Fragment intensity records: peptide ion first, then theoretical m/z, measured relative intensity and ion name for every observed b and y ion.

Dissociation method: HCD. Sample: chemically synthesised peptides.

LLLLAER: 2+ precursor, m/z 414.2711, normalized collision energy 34
175.119/23 <y1>,
227.175/35 <b2>,
244.645/1 <y4(2+)>,
301.187/1 <y5(2+)>,
304.162/3 <y2>,
340.259/3 <b3>,
375.199/23 <y3>,
488.283/45 <y4>,
601.367/100 <y5>,
714.451/20 <y6>

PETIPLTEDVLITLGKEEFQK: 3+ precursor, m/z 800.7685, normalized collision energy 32
147.113/7 <y1>,
227.103/46 <b2>,
275.171/4 <y2>,
328.150/87 <b3>,
422.240/8 <y3>,
489.766/2 <y8(2+)>,
540.290/6 <y9(2+)>,
551.282/5 <y4>,
596.832/4 <y10(2+)>,
680.325/6 <y5>,
760.422/2 <y13(2+)>,
808.420/6 <y6>,
865.441/31 <y7>,
875.467/11 <y15(2+)>,
932.009/6 <y16(2+)>,
978.525/15 <y8>,
980.536/100 <y17(2+)>,
996.488/8 <b9>,
1037.078/6 <y18(2+)>,
1079.573/42 <y9>,
1087.601/6 <y19(2+)>,
1095.557/6 <b10>,
1192.657/24 <y10>,
1305.741/19 <y11>,
1404.810/5 <y12>,
1519.837/4 <y13>,
1648.879/3 <y14>,
1749.927/4 <y15>

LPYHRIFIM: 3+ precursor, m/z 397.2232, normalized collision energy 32
150.058/100 <y1>,
211.144/13 <b2>,
263.142/7 <y2>,
334.187/78 <b5(2+)>,
390.729/25 <b6(2+)>,
408.731/8 <y6(2+)>,
464.264/29 <b7(2+)>,
667.367/43 <b5>,
679.396/10 <y5>,
780.452/10 <b6>,
816.455/29 <y6>,
927.520/28 <b7>,
979.518/21 <y7>

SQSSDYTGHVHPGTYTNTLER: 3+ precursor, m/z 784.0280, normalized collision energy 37
175.119/21 <y1>,
216.098/50 <b2>,
303.130/5 <b3>,
518.293/4 <y4>,
576.288/9 <y10(2+)>,
632.336/7 <y5>,
644.818/4 <y11(2+)>,
733.384/10 <y6>,
841.916/4 <y15(2+)>,
896.447/6 <y7>,
923.448/6 <y16(2+)>,
980.961/3 <y17(2+)>,
997.495/5 <y8>,
1024.477/3 <y18(2+)>,
1054.516/20 <y9>,
1067.993/8 <y19(2+)>,
1151.569/100 <y10>,
1288.628/35 <y11>,
1387.696/9 <y12>

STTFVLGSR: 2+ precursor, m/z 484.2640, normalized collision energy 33
175.119/19 <y1>,
189.087/17 <b2>,
262.151/4 <y2>,
290.135/4 <b3>,
319.172/47 <y3>,
339.700/2 <y6(2+)>,
432.257/94 <y4>,
437.203/2 <b4>,
531.325/100 <y5>,
678.393/73 <y6>,
779.441/76 <y7>,
880.489/2 <y8>

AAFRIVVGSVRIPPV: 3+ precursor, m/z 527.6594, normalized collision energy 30
118.086/9 <y1>,
143.081/5 <b2>,
215.139/23 <y2>,
280.171/3 <b5(2+)>,
312.192/32 <y3>,
329.705/8 <b6(2+)>,
379.240/2 <b7(2+)>,
446.251/4 <b4>,
559.335/13 <b5>,
578.851/53 <b11(2+)>,
581.377/6 <y5>,
635.393/100 <b12(2+)>,
658.404/31 <b6>,
680.445/5 <y6>,
683.919/7 <b13(2+)>,
719.948/20 <y13(2+)>,
732.446/9 <b14(2+)>,
755.467/6 <y14(2+)>,
757.472/8 <b7>,
767.477/8 <y7>,
814.493/3 <b8>,
824.499/35 <y8>,
923.567/11 <y9>

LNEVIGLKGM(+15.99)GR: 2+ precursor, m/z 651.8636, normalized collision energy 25
175.119/3 <y1>,
228.134/23 <b2>,
232.140/3 <y2>,
357.177/57 <b3>,
367.703/1 <y7(2+)>,
379.176/3 <y3>,
424.245/13 <y8(2+)>,
436.197/34 <y4>,
456.245/60 <b4>,
473.779/28 <y9(2+)>,
538.300/35 <y10(2+)>,
564.292/29 <y5>,
569.329/15 <b5>,
595.322/30 <y11(2+)>,
626.351/8 <b6>,
677.376/15 <y6>,
734.398/100 <y7>,
739.435/9 <b7>,
847.482/67 <y8>,
867.530/3 <b8>,
924.551/2 <b9>,
946.550/19 <y9>,
1071.587/1 <b10>,
1075.593/11 <y10>

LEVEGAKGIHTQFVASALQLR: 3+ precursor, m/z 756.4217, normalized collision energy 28
175.119/9 <y1>,
243.134/100 <b2>,
288.203/2 <y2>,
342.202/18 <b3>,
416.262/5 <y3>,
471.245/9 <b4>,
517.785/11 <b10(2+)>,
528.266/2 <b5>,
529.346/10 <y4>,
568.309/13 <b11(2+)>,
599.304/3 <b6>,
600.383/13 <y5>,
617.351/3 <y11(2+)>,
632.338/30 <b12(2+)>,
685.881/11 <y12(2+)>,
687.415/41 <y6>,
705.872/31 <b13(2+)>,
727.398/2 <b7>,
742.423/5 <y13(2+)>,
755.407/18 <b14(2+)>,
758.452/82 <y7>,
770.933/15 <y14(2+)>,
784.420/3 <b8>,
790.925/8 <b15(2+)>,
834.441/2 <b16(2+)>,
834.981/18 <y15(2+)>,
857.520/50 <y8>,
869.960/2 <b17(2+)>,
870.499/11 <y16(2+)>,
897.504/9 <b9>,
899.010/55 <y17(2+)>,
926.502/3 <b18(2+)>,
963.531/49 <y18(2+)>,
1004.589/52 <y9>,
1013.066/51 <y19(2+)>,
1034.563/12 <b10>,
1077.587/6 <y20(2+)>,
1132.647/17 <y10>,
1135.611/3 <b11>,
1233.695/11 <y11>,
1263.669/1 <b12>,
1370.754/8 <y12>,
1540.859/3 <y14>

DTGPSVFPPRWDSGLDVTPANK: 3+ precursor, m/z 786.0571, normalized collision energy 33
147.113/15 <y1>,
217.082/10 <b2>,
261.156/28 <y2>,
429.240/96 <y8(2+)>,
429.246/96 <y4>,
530.293/19 <y5>,
557.257/5 <b6>,
629.362/13 <y6>,
744.389/6 <y7>,
778.397/16 <y14(2+)>,
826.923/100 <y15(2+)>,
900.457/97 <y16(2+)>,
949.992/13 <y17(2+)>,
993.508/15 <y18(2+)>,
1001.526/13 <y10>,
1042.034/8 <y19(2+)>

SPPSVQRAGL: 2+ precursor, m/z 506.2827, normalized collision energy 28
132.102/1 <y1>,
185.092/45 <b2>,
189.123/1 <y2>,
260.160/1 <y3>,
282.145/4 <b3>,
322.198/1 <y6(2+)>,
365.714/1 <y7(2+)>,
369.177/2 <b4>,
376.706/1 <b7(2+)>,
412.225/1 <b8(2+)>,
414.240/39 <y8(2+)>,
416.262/3 <y4>,
440.735/1 <b9(2+)>,
462.767/64 <y9(2+)>,
468.245/1 <b5>,
544.320/8 <y5>,
596.304/1 <b6>,
643.389/6 <y6>,
730.421/14 <y7>,
752.405/1 <b7>,
823.442/1 <b8>,
827.473/100 <y8>,
924.526/1 <y9>